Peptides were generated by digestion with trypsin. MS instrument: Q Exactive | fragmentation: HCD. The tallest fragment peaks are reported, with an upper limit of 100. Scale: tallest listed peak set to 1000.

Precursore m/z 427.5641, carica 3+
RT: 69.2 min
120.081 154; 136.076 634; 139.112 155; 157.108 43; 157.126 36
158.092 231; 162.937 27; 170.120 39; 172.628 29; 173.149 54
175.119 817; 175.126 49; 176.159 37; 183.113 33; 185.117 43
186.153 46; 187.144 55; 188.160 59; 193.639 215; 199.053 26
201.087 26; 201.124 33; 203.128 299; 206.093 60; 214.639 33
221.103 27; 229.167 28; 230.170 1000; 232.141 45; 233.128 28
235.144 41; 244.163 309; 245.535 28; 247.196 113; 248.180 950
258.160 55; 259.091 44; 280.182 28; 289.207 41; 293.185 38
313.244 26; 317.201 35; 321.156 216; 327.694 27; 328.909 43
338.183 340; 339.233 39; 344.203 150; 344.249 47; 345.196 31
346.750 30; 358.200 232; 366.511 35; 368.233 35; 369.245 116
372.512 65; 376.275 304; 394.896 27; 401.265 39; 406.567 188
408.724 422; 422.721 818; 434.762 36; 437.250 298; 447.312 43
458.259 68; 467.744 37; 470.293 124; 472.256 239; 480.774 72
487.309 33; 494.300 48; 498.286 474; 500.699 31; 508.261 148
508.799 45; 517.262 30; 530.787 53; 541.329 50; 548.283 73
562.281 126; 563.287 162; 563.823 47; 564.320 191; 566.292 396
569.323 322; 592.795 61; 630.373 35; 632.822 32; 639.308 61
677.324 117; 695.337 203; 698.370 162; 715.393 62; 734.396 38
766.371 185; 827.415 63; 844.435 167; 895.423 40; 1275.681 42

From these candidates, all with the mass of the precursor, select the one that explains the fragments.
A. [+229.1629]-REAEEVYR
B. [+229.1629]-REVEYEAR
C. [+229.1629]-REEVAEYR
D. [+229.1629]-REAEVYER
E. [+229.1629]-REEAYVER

It is A, [+229.1629]-REAEEVYR.

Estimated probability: 0.99
Fragment annotation:
175.119,y1
338.183,y2
437.250,y3
566.292,y4
695.337,y5
766.371,y6
895.423,y7
193.639,b1²⁺
258.160,b2²⁺
715.393,b4
358.200,b4²⁺
844.435,b5
422.721,b5²⁺
472.256,b6²⁺
157.108,y1-H2O
158.092,y1-NH3
321.156,y2-NH3
548.283,y4-H2O
677.324,y5-H2O
498.286,b2-NH3
569.323,b3-NH3
698.370,b4-NH3
827.415,b5-NH3
201.087,EA internal
259.091,EE internal
136.076,Y immonium
230.170,whole tag